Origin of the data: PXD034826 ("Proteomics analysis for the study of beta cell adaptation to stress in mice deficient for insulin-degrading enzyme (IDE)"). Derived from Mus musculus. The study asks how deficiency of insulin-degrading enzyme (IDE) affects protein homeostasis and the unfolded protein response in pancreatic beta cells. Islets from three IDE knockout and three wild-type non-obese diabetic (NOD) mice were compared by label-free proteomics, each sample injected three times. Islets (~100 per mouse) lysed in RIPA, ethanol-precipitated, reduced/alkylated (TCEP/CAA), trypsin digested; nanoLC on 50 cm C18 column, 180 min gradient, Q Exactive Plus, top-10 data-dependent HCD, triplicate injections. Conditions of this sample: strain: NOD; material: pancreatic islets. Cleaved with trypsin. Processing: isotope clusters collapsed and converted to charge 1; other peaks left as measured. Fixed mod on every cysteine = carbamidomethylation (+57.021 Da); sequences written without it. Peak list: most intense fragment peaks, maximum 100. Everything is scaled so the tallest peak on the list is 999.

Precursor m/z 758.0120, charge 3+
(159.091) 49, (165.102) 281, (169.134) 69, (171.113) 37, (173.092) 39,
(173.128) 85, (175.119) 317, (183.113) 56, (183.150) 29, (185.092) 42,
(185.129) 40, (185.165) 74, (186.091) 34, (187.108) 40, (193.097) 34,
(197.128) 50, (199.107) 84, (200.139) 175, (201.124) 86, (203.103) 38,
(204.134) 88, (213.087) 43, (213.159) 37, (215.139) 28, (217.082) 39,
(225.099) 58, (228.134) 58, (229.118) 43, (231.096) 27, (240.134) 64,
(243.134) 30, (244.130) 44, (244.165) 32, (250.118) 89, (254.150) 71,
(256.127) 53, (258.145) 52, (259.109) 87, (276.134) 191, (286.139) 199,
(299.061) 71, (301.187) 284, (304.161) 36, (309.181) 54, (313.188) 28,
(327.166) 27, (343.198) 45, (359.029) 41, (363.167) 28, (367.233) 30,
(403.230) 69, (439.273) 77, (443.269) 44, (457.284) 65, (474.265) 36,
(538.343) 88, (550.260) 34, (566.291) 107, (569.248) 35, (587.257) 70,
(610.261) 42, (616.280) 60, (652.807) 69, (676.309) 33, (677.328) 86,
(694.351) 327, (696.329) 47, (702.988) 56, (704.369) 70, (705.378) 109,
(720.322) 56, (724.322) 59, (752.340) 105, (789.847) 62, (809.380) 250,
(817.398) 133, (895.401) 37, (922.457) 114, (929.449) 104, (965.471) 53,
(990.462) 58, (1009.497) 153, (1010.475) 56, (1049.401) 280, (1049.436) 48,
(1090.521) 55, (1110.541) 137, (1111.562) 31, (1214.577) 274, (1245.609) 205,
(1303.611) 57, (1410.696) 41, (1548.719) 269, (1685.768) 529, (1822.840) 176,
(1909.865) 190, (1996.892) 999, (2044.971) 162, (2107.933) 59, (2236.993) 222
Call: FQSSHHSTDITSLDQYVER with a sodium ion in place of a proton (+21.982 Da) (unlocalised)
Posterior probability: 0.90
Protein: Endoplasmin (Hsp90b1, P08113) | Precursor neutral mass: 2271.014 Da
Explained peaks: 1996.892 = y17+, 1685.768 = y14+, 694.351 = y5+, 175.119 = y1+, 1049.401 = b9+, 1548.719 = y13+, 809.380 = y6+, 276.134 = b2+, 1909.865 = y16+, 1822.840 = y15+, 1009.497 = y8+, 1110.541 = y9+, 922.457 = y7+, 566.291 = y4+, 752.340 = precursor-NH3+++, 259.109 = b2-NH3+, 201.124 = int SL, 677.328 = y5-NH3+, 173.128 = int SL-CO, 587.257 = b5+, 403.230 = y3+, 789.847 = b14++, 724.322 = b6+, 2107.933 = y18-NH3+, 225.099 = int SH, 183.113 = int SL-H2O, 197.128 = int IT-H2O, 229.118 = int LD, 304.161 = y2+, 569.248 = b5-H2O+, 215.139 = int IT, 363.167 = b3+